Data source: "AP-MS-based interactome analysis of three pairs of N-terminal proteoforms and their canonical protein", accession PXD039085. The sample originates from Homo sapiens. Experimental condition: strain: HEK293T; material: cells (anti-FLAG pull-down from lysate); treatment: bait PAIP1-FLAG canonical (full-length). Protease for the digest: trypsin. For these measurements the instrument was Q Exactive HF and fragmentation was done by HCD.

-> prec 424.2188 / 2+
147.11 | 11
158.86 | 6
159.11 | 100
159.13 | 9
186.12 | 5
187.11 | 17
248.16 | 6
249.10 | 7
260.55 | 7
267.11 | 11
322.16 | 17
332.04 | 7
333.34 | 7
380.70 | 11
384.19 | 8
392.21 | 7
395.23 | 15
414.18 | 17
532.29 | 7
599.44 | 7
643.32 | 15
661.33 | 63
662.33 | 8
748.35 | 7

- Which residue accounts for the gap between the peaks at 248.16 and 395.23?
  Difference 147.07, in line with phenylalanine (F) (residue mass 147.07).

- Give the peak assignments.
  147.11 [y1] | 159.11 [a2] | 187.11 [b2] | 248.16 [y2] | 249.10 [EH-H2O internal] | 267.11 [EH internal] | 322.16 [y5-H2O++] | 380.70 [y6++] | 395.23 [y3] | 414.18 [EHF internal] | 532.29 [y4] | 643.32 [y5-H2O] | 661.33 [y5]

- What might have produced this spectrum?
  SVEHFTK
Confidence: 0.99

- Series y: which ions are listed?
  y1, y2, y3, y4, y5 and y6.